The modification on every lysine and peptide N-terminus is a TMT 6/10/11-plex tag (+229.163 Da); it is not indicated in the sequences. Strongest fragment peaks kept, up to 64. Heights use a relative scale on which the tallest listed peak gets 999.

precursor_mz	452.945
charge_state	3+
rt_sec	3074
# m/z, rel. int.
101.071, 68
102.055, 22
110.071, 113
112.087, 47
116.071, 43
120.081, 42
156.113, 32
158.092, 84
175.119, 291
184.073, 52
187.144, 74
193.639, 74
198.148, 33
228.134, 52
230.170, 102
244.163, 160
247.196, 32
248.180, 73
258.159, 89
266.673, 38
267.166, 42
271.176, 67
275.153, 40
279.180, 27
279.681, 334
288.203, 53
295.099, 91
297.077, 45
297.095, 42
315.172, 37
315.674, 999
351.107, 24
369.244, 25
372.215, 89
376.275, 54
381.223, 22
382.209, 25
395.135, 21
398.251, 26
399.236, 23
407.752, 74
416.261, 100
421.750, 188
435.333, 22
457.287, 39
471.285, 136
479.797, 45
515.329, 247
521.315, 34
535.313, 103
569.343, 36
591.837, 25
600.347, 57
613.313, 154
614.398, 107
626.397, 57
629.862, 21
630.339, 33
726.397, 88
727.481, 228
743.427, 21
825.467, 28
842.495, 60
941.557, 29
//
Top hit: REDLVVQIR
Chance of being right: 0.99
PTMs: only the fixed ones
Elemental formula: C56[13C]4H106N17[15N]O17
Explained intensity: 65%
Bonds covered: 8 of 8
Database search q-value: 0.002
From protein: Importin subunit alpha (Q7KAV0)
Position in protein: 23-31
Matched peaks: Imm-Q = 101.07 | Imm-E = 102.06 | Imm-R-NH3 = 112.09 | y1-NH3+ = 158.09 | y1+ = 175.12 | b1++ = 193.64 | internal VQ = 228.13 | cleaved tag = 230.17 | b2++ = 258.16 | y2-NH3+ = 271.18 | y2+ = 288.20 | b3++ = 315.67 | b4++ = 372.22 | y3-H2O+ = 398.25 | y3-NH3+ = 399.24 | y3+ = 416.26 | b5++ = 421.75 | b6++ = 471.29 | y4+ = 515.33 | b7++ = 535.31 | b3-NH3+ = 613.31 | y5+ = 614.40 | b3+ = 630.34 | b4-NH3+ = 726.40 | y6+ = 727.48 | b4+ = 743.43 | b5-NH3+ = 825.47 | b5+ = 842.50 | b6+ = 941.56

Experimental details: Species sampled: Plasmodium falciparum. Sample conditions: material: schizont-infected erythrocytes; genotype: PfAIP-2xFKBP-GFP with mCherry-FRB-BirA* ligase; extract: streptavidin enrichment of biotinylated proteins; method: TMT labelling, nanoLC-MS/MS Q Exactive Plus, positive DDA; mixed samples: rapalog-treated and untreated. Enzyme: trypsin.